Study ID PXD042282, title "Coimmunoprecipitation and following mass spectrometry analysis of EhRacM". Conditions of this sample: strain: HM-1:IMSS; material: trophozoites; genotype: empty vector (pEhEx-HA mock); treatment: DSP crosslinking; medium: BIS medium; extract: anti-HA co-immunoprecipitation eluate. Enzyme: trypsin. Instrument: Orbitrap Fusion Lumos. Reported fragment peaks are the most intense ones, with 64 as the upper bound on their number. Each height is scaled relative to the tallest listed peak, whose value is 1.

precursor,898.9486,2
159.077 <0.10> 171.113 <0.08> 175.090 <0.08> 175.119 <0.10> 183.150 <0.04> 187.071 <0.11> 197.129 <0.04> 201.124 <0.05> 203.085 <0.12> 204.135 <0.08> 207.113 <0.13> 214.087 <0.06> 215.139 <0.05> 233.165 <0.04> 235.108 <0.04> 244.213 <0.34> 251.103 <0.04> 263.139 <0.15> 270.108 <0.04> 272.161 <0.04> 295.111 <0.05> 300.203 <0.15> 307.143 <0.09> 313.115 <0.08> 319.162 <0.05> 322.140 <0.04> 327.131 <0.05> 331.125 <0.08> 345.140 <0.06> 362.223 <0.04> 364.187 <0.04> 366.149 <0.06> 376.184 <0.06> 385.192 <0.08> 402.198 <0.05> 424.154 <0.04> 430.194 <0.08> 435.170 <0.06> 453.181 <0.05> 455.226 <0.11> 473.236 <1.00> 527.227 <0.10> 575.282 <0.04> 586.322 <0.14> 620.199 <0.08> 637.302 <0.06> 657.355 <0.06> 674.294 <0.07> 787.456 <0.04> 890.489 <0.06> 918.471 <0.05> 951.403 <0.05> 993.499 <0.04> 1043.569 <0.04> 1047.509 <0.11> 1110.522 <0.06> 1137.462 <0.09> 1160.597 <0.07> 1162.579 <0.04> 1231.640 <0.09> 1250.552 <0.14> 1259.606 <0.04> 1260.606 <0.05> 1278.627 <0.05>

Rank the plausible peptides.
1. MAYSLAIENFALPGDGK, almost certain

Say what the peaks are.
y(2) (204.135), y(3) (319.162), y(4) (376.184), y(5) (473.236), y(6) (586.322), y(7) (657.355), y(9) (918.471), y(10) (1047.509), y(11) (1160.597), y(12) (1231.640), b(2) (203.085), b(3) (366.149), b(4) (453.181), b(6) (637.302), y(5)-H2O (455.226), b(4)-H2O (435.170), a(2) (175.090), internal PGD (270.108), internal SLA (272.161), internal AYS (322.140), internal PGDG (327.131), internal YSL (364.187)

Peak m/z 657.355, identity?
For m/z 657.355, the assignment is y(7): the last 7 residues (ALPGDGK), charge 1+.